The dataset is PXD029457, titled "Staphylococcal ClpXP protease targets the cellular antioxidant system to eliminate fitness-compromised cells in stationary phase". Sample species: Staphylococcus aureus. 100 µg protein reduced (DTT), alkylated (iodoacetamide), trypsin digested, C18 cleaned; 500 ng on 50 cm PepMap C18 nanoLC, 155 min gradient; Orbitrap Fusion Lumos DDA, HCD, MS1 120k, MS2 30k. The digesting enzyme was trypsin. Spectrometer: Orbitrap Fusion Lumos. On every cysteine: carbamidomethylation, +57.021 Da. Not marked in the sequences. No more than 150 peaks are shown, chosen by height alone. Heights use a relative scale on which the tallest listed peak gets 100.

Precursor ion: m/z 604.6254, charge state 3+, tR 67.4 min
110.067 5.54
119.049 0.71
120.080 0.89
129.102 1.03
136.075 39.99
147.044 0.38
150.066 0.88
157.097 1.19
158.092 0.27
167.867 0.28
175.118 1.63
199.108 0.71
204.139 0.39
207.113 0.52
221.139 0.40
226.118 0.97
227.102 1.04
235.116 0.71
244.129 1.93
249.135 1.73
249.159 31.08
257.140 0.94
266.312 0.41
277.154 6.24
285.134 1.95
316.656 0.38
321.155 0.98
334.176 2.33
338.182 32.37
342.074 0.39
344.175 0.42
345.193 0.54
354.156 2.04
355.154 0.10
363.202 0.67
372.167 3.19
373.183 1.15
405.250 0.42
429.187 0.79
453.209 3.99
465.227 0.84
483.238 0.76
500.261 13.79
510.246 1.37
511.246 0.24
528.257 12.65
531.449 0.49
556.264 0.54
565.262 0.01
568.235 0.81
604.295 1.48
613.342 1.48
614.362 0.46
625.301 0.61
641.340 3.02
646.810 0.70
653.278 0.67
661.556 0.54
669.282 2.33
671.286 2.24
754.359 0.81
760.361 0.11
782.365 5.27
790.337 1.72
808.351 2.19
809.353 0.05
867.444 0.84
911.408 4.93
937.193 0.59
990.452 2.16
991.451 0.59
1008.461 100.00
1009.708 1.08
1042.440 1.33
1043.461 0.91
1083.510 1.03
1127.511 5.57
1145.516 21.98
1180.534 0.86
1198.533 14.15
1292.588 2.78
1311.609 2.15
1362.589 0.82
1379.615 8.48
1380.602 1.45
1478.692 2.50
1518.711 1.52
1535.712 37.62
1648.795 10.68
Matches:
1) YLGVSFHPELTDDYR [firm]
Mods: none
Elemental formula: C83H118N20O26
Theoretical neutral mass: 1810.8526 Da
Precursor mass error: +1.0 ppm
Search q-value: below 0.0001
Protein match: Pyridoxal 5'-phosphate synthase subunit PdxT (pdxT, Q99W83)
Position in protein: 159-173
Observed mass: 1810.854 Da
Order taken from the database: none
Fragment annotation:
120.080 Imm-F
129.102 int(GV-CO)
136.075 Imm-Y
157.097 int(GV)
158.092 y1-NH3+
175.118 y1+
199.108 int(PE-CO)
226.118 int(GVS-H2O)
227.102 int(PE)
235.116 int(HP)
244.129 int(GVS)
249.159 a2+
257.140 int(FH-CO)
277.154 b2+
285.134 int(FH)
321.155 y2-NH3+
334.176 b3+
338.182 y2+
354.156 int(SFH-H2O)
372.167 int(SFH)
453.209 y3+
556.264 int(PELTD)
568.235 y4+
669.282 y5+
671.286 int(PELTDD)
782.365 y6+
911.408 y7+
990.452 y8-H2O+
991.451 y8-H2O+ isotope
1008.461 y8+
1127.511 y9-H2O+
1145.516 y9+
1292.588 y10+
1362.589 y11-NH3+
1379.615 y11+
1478.692 y12+
1535.712 y13+
1648.795 y14+